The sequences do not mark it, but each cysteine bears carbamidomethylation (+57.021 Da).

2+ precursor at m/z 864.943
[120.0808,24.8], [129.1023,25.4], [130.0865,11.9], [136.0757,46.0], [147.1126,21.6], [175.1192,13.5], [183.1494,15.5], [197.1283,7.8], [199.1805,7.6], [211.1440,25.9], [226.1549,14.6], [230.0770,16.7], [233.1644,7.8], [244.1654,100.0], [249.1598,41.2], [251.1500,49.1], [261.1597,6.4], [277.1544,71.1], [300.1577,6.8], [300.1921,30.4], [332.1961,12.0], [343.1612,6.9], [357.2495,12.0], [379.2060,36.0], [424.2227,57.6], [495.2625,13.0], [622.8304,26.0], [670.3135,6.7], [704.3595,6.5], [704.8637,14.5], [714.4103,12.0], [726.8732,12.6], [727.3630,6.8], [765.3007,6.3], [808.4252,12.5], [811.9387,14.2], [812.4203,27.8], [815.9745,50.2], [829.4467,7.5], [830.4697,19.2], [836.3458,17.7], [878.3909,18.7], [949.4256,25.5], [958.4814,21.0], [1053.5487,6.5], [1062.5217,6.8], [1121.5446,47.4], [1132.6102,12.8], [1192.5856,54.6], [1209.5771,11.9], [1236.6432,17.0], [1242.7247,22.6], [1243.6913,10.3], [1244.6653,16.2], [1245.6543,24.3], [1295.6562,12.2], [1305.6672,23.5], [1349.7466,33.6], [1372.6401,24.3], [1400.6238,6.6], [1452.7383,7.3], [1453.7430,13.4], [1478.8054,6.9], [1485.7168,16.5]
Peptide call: LYFLAYEDKNDIPK (99%)
Chemical formula: C82H121N17O24
Theoretical neutral mass: 1727.8770 Da
Matched intensity: 58%
Source protein: Lactoylglutathione lyase (GLO1, Q04760)
Order taken from the database: L1-Y2, K9-D11
Ion assignments:
[120.0808,24.8] Imm-F, [129.1023,25.4] y1-H2O, [130.0865,11.9] y1-NH3, [136.0757,46.0] Imm-Y, [147.1126,21.6] y1, [175.1192,13.5] unknown, [183.1494,15.5] internal IP-CO, [197.1283,7.8] unknown, [199.1805,7.6] unknown, [211.1440,25.9] internal IP, [226.1549,14.6] y2-H2O, [230.0770,16.7] internal ND, [233.1644,7.8] internal FL-CO, [244.1654,100.0] y2, [249.1598,41.2] a2, [251.1500,49.1] unknown, [261.1597,6.4] internal FL, [277.1544,71.1] b2, [300.1577,6.8] unknown, [300.1921,30.4] unknown, [332.1961,12.0] internal FLA, [343.1612,6.9] internal NDI, [357.2495,12.0] y3, [379.2060,36.0] unknown, [424.2227,57.6] b3, [495.2625,13.0] internal YFLA, [622.8304,26.0] unknown, [670.3135,6.7] unknown, [704.3595,6.5] unknown, [704.8637,14.5] unknown, [714.4103,12.0] y6, [726.8732,12.6] y12++, [727.3630,6.8] unknown, [765.3007,6.3] unknown, [808.4252,12.5] unknown, [811.9387,14.2] unknown, [812.4203,27.8] y7-NH3, [815.9745,50.2] unknown, [829.4467,7.5] y7, [830.4697,19.2] unknown, [836.3458,17.7] unknown, [878.3909,18.7] unknown, [949.4256,25.5] unknown, [958.4814,21.0] y8, [1053.5487,6.5] unknown, [1062.5217,6.8] unknown, [1121.5446,47.4] y9, [1132.6102,12.8] unknown, [1192.5856,54.6] y10, [1209.5771,11.9] unknown, [1236.6432,17.0] unknown, [1242.7247,22.6] unknown, [1243.6913,10.3] unknown, [1244.6653,16.2] unknown, [1245.6543,24.3] unknown, [1295.6562,12.2] unknown, [1305.6672,23.5] y11, [1349.7466,33.6] unknown, [1372.6401,24.3] b11, [1400.6238,6.6] unknown, [1452.7383,7.3] y12, [1453.7430,13.4] unknown, [1478.8054,6.9] unknown, [1485.7168,16.5] b12

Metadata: This one is from Homo sapiens. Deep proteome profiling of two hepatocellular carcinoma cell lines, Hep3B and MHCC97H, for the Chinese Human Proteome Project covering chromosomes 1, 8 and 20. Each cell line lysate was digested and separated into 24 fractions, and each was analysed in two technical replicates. Experimental condition: run type: fraction series; strain: Hep3B; material: cells; health: hepatocellular carcinoma; method: Q Exactive, data-dependent LC-MS/MS; fraction: fraction 10. Frag. method: HCD.